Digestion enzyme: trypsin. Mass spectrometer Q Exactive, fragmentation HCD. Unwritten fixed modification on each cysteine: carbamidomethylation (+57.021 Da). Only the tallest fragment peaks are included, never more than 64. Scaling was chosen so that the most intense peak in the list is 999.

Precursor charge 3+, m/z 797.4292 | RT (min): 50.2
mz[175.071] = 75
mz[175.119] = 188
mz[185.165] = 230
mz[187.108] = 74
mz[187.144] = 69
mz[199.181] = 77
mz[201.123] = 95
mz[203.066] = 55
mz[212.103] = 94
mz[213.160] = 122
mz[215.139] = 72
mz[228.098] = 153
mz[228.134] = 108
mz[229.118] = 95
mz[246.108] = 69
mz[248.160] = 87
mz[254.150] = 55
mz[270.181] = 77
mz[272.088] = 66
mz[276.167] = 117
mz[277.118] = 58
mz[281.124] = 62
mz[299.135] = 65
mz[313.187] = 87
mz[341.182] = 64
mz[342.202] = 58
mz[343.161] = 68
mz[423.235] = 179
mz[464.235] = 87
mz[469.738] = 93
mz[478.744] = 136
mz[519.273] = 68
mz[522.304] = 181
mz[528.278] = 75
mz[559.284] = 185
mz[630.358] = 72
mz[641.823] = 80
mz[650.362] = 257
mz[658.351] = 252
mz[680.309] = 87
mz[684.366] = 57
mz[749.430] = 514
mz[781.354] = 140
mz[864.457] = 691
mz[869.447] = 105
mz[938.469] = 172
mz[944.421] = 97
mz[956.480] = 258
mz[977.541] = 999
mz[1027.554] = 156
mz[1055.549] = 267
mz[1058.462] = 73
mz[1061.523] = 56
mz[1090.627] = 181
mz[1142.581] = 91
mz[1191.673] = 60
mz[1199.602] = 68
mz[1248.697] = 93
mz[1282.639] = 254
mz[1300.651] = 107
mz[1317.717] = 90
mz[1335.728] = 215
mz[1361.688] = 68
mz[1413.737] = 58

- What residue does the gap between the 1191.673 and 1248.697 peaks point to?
  Difference 57.024, in line with glycine (G) (residue mass 57.021).

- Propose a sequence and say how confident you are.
  DSSLRVPNSVSGTIIDVQVFTR
Confidence: 99%

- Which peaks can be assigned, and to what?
  175.071 a2+ | 175.119 y1+ | 187.108 SV internal | 187.144 TI-CO internal | 201.123 SL internal | 203.066 b2+ | 212.103 PN internal | 215.139 TI internal | 228.098 SGT-H2O internal | 228.134 VQ internal | 229.118 ID internal | 246.108 SGT internal | 272.088 b3-H2O+ | 276.167 y2+ | 281.124 PNS-H2O internal | 299.135 PNS internal | 342.202 IID internal | 343.161 DVQ internal | 423.235 y3+ | 469.738 b9-H2O++ | 478.744 b9++ | 519.273 b10-H2O++ | 522.304 y4+ | 528.278 b10++ | 559.284 b5+ | 630.358 a6+ | 641.823 b13-H2O++ | 650.362 y5+ | 658.351 b6+ | 749.430 y6+ | 864.457 y7+ | 869.447 b8+ | 938.469 b9-H2O+ | 956.480 b9+ | 977.541 y8+ | 1027.554 a10+ | 1055.549 b10+ | 1090.627 y9+ | 1142.581 b11+ | 1191.673 y10+ | 1199.602 b12+ | 1248.697 y11+ | 1282.639 b13-H2O+ | 1300.651 b13+ | 1317.717 y12-H2O+ | 1335.728 y12+ | 1413.737 b14+
Likely co-fragmented peptide: IVGYFETDFM[+15.9949]LNYTTDSETK, 3+, precursor 797.36. Ions: 213.160 b2+ | 248.160 y2+ | 270.181 b3+ | 464.235 y4+ | 680.309 y6+ | 781.354 y7+ | 944.421 y8+ | 1058.462 y9+